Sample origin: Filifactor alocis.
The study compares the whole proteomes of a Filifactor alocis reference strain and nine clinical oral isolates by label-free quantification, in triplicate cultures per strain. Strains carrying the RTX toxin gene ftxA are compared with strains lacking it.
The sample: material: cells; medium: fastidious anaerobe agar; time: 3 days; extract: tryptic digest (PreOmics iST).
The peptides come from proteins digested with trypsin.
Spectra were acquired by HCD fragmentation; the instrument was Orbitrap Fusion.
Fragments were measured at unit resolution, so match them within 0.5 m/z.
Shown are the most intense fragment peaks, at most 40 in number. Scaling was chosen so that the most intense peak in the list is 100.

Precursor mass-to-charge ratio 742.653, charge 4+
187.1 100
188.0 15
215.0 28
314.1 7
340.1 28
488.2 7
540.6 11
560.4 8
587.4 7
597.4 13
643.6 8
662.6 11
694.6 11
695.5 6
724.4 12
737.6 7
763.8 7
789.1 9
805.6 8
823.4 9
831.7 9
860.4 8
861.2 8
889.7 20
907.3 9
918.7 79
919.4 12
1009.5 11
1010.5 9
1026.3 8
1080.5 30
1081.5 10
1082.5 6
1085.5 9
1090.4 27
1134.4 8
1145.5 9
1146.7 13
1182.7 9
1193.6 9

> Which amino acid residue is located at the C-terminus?
That is lysine (K).

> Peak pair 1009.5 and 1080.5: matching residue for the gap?
The gap equals 71.0 and corresponds to alanine (A), which has a residue mass of 71.0.

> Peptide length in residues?
Peptide length = 28 residues.

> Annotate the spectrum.
187.1 is a2, 215.0 is b2, 488.2 is y4, 587.4 is y5, 597.4 is y11++, 724.4 is y6, 823.4 is y7, 831.7 is y23+++, 889.7 is y25+++, 918.7 is y26+++, 1009.5 is y9, 1010.5 is y9 iso1, 1080.5 is y10, 1081.5 is y10 iso1, 1085.5 is b11-NH3, 1090.4 is y20++, 1146.7 is y21++, 1193.6 is y11

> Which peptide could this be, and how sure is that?
TISSSEALEALKESVTQIADAVHVVLEK 99%

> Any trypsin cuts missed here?
missed=1; after K12.